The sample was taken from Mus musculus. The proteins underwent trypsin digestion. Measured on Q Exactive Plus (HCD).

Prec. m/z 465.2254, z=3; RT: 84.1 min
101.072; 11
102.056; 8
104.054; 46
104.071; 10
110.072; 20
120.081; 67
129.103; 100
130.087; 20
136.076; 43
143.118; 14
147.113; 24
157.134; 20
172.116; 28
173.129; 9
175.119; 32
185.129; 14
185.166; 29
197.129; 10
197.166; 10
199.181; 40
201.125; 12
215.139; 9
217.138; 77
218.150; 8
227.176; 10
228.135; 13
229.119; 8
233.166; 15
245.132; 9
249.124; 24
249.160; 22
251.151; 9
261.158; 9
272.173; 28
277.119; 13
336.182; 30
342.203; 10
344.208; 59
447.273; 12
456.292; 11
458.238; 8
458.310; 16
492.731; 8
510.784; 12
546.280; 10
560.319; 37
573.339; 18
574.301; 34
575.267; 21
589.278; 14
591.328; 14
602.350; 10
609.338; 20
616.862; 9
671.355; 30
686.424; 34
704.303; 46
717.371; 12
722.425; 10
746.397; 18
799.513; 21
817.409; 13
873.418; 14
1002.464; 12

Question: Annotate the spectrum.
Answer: y1+ 147.11 | y2+ 218.15 | y7+ 873.42 | y8+ 1002.46 | y9++ 575.27 | b2+ 245.13 | y1-H2O+ 129.10 | y1-NH3+ 130.09 | y2-NH3+ 201.13 | y8-H2O++ 492.73 | a2+ 217.14 | Q immonium 101.07 | E immonium 102.06 | M immonium 104.05 | H immonium 110.07 | F immonium 120.08

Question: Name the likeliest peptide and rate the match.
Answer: {"MLFEEQNHFAK": "very high"}

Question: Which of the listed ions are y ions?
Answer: y1, y2, y7, y8 and y9.

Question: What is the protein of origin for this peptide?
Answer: Chromosome-associated kinesin KIF4 (Kif4, P33174), residues 902 to 912.